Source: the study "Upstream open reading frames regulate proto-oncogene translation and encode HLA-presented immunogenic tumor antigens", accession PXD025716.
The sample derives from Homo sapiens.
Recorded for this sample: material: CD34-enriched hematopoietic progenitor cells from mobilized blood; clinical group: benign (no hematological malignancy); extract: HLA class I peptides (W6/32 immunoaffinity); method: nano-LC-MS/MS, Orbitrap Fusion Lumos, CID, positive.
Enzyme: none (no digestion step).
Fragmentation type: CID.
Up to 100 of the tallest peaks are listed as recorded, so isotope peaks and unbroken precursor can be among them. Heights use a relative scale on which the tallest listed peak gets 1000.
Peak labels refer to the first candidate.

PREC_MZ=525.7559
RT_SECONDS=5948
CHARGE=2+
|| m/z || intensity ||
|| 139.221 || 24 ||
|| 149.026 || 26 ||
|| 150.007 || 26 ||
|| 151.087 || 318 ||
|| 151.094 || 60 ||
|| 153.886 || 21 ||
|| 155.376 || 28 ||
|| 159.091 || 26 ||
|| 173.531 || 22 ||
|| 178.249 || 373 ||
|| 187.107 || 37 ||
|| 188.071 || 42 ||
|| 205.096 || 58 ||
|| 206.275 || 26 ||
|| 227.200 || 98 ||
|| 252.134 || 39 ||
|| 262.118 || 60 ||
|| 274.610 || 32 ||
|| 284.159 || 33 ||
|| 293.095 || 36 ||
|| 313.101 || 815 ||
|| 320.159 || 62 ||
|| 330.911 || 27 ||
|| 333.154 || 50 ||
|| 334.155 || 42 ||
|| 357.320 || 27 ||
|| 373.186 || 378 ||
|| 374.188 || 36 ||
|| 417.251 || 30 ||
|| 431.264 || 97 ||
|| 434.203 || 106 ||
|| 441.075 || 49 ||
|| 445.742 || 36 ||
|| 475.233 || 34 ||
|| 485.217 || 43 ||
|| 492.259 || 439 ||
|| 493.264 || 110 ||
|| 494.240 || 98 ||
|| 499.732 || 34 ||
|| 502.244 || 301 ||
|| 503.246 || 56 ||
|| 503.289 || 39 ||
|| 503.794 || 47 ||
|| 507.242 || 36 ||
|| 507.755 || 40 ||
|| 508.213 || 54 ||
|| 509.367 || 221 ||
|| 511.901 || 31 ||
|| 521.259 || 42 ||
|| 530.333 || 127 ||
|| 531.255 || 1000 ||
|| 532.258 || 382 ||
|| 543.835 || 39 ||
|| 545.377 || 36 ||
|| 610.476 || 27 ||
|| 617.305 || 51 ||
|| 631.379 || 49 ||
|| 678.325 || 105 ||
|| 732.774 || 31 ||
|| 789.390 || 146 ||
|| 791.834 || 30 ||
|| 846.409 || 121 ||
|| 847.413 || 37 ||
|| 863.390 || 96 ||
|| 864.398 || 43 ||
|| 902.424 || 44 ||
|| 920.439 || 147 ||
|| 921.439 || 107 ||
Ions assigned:
y_5+	531.26
y_5+ M+1	532.26
b_3+	373.19
b_4-H2O+	502.24
b_7+	789.39
b_8+	846.41
y_4+	434.20
y_6+	678.33
y_2+	262.12
y_1+	205.10
b_4-H2O+ M+1	503.25
b_5+	617.31
y_3+	333.15
b_8+ M+1	847.41
b_2+	187.11
b_3+ M+1	374.19
W immonium	159.09
Best hit: SVWFPTAGW 99%
Modifications: none | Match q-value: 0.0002 | From protein: Caspase recruitment domain-containing protein 8 (CARD8, Q9Y2G2) | Protein positions: 181-189 | Precursor neutral mass: 1049.497 Da